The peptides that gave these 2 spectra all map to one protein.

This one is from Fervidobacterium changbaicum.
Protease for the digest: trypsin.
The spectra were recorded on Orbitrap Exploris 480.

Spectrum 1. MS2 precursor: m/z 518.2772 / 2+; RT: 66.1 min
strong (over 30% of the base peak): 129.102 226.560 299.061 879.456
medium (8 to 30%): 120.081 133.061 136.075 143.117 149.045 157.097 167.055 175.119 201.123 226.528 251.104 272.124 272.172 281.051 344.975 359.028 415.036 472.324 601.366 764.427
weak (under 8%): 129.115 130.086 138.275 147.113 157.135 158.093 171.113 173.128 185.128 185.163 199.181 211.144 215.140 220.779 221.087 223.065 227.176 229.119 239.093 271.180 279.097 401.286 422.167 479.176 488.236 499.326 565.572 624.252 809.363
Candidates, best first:
* GVDYEAILR: high, 99%
Marked peaks: a2 (129.102), Imm-R (129.115), Imm-Y (136.075), b2 (157.097), y1-NH3 (158.093), y1 (175.119), y2-NH3 (271.180), b3 (272.124), y3 (401.286), y4 (472.324), int DYEA (479.176), y5 (601.366), y6 (764.427), y7 (879.456)

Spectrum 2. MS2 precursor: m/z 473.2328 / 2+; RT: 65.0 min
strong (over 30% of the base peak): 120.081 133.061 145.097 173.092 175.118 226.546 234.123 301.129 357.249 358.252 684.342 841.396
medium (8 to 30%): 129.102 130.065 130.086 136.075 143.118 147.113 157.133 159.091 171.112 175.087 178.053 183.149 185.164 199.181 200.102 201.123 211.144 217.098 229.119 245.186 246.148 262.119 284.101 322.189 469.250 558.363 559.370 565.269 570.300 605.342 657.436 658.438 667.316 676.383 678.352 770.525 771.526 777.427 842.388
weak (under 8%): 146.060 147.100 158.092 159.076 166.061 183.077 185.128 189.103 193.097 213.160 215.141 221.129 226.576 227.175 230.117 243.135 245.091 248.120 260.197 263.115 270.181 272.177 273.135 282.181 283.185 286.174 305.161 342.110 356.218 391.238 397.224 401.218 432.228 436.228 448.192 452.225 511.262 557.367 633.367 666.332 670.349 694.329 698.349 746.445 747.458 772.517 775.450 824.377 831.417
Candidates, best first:
* NFNTFFR: high, 99%
Marked peaks: Imm-F (120.081), y1-NH3 (158.092), y1 (175.118), a2 (234.123), b2-NH3 (245.091), b2 (262.119), y2-NH3 (305.161), y2 (322.189), y3-NH3 (452.225), y3 (469.250), y4 (570.300), y5-H2O (666.332), y5-NH3 (667.316), y5 (684.342), y6 (831.417)

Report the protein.
GTPase (CBS1_02390, A0ABX5QQP5).

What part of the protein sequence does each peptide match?
NFNTFFR (20-26), GVDYEAILR (206-214).

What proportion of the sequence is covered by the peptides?
The peptides cover 16 of the 447 residues, i.e. 4%.